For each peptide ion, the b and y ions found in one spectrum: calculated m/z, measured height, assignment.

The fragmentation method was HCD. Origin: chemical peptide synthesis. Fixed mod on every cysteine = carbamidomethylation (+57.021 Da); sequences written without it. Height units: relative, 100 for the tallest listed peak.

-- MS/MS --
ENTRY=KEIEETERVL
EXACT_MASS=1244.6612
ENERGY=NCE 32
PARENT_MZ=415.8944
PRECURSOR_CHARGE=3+
Ion m/z & norm. int. [%] & Annotation \\
132.102 & 82 & y1 \\
231.170 & 7 & y2 \\
258.145 & 24 & b2 \\
371.229 & 47 & b3 \\
387.271 & 40 & y3 \\
500.271 & 27 & b4 \\
516.314 & 100 & y4 \\
617.362 & 85 & y5 \\
629.314 & 13 & b5 \\
746.404 & 13 & y6 \\

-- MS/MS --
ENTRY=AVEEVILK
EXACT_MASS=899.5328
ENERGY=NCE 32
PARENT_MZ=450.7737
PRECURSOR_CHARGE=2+
Ion m/z & norm. int. [%] & Annotation \\
147.113 & 18 & y1 \\
171.113 & 38 & b2 \\
260.197 & 33 & y2 \\
373.281 & 17 & y3 \\
415.255 & 2 & y7++ \\
472.349 & 14 & y4 \\
601.392 & 22 & y5 \\
730.435 & 100 & y6 \\
829.503 & 7 & y7 \\

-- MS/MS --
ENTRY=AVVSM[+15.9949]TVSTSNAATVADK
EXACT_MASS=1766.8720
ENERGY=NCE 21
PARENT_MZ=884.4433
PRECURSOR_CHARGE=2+
Ion m/z & norm. int. [%] & Annotation \\
147.113 & 4 & y1 \\
171.113 & 11 & b2 \\
262.140 & 10 & y2 \\
270.181 & 11 & b3 \\
333.177 & 40 & y3 \\
357.213 & 8 & b4 \\
432.245 & 15 & y4 \\
504.249 & 10 & b5 \\
533.293 & 17 & y5 \\
604.330 & 10 & y6 \\
605.296 & 18 & b6 \\
675.367 & 6 & y7 \\
704.365 & 25 & b7 \\
706.340 & 7 & y14++ \\
749.856 & 39 & y15++ \\
789.410 & 13 & y8 \\
791.397 & 8 & b8 \\
799.391 & 50 & y16++ \\
848.925 & 2 & y17++ \\
876.442 & 28 & y9 \\
892.444 & 4 & b9 \\
977.490 & 24 & y10 \\
979.477 & 1 & b10 \\
1064.522 & 100 & y11 \\
1093.519 & 2 & b11 \\
1163.590 & 28 & y12 \\
1164.557 & 11 & b12 \\
1235.594 & 6 & b13 \\
1264.638 & 33 & y13 \\
1336.641 & 4 & b14 \\
1411.673 & 10 & y14 \\
1435.710 & 7 & b15 \\
1498.705 & 14 & y15 \\
1506.747 & 2 & b16 \\
1597.774 & 3 & y16 \\
1621.774 & 2 & b17 \\

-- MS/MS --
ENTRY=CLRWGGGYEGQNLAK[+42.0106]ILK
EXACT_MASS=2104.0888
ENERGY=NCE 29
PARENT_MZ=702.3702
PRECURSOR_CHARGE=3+
Ion m/z & norm. int. [%] & Annotation \\
147.113 & 44 & y1 \\
260.197 & 29 & y2 \\
274.122 & 4 & b2 \\
373.281 & 21 & y3 \\
394.187 & 5 & b7++ \\
430.223 & 19 & b3 \\
475.719 & 14 & b8++ \\
540.240 & 33 & b9++ \\
543.386 & 32 & y4 \\
568.751 & 6 & b10++ \\
614.424 & 100 & y5 \\
616.302 & 6 & b4 \\
632.780 & 19 & b11++ \\
673.324 & 11 & b5 \\
689.802 & 15 & b12++ \\
727.508 & 43 & y6 \\
730.345 & 11 & b6 \\
746.344 & 17 & b13++ \\
787.367 & 74 & b7 \\
841.551 & 79 & y7 \\
866.915 & 12 & b15++ \\
950.430 & 85 & b8 \\
969.609 & 14 & y8 \\
1026.631 & 55 & y9 \\
1079.473 & 57 & b9 \\
1136.494 & 26 & b10 \\
1155.673 & 11 & y10 \\
1264.553 & 12 & b11 \\

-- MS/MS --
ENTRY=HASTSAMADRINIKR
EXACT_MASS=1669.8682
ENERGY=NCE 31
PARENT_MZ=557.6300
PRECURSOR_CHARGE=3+
Ion m/z & norm. int. [%] & Annotation \\
175.119 & 21 & y1 \\
209.103 & 51 & b2 \\
278.130 & 1 & b6++ \\
296.135 & 3 & b3 \\
400.267 & 15 & y6++ \\
555.252 & 2 & b6 \\
558.819 & 14 & y9++ \\
594.338 & 3 & y10++ \\
628.296 & 2 & b12++ \\
637.854 & 6 & y11++ \\
643.425 & 2 & y5 \\
684.838 & 2 & b13++ \\
688.377 & 12 & y12++ \\
731.893 & 100 & y13++ \\
748.886 & 5 & b14++ \\
767.412 & 76 & y14++ \\
872.357 & 2 & b9 \\

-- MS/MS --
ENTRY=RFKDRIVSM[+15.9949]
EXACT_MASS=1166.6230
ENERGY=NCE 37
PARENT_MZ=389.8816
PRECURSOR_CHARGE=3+
Ion m/z & norm. int. [%] & Annotation \\
166.053 & 19 & y1 \\
253.085 & 9 & y2 \\
274.153 & 2 & b4++ \\
304.177 & 6 & b2 \\
352.204 & 100 & b5++ \\
408.746 & 26 & b6++ \\
432.272 & 4 & b3 \\
458.280 & 14 & b7++ \\
501.796 & 3 & b8++ \\
547.299 & 18 & b4 \\
703.400 & 1 & b5 \\
816.484 & 2 & b6 \\

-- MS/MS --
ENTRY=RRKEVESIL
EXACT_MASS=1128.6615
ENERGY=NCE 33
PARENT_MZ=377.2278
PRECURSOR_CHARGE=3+
Ion m/z & norm. int. [%] & Annotation \\
132.102 & 69 & y1 \\
221.156 & 6 & b3++ \\
285.677 & 16 & b4++ \\
313.210 & 4 & b2 \\
335.211 & 5 & b5++ \\
399.733 & 64 & b6++ \\
443.249 & 100 & b7++ \\
499.791 & 22 & b8++ \\
798.458 & 3 & b6 \\
885.490 & 5 & b7 \\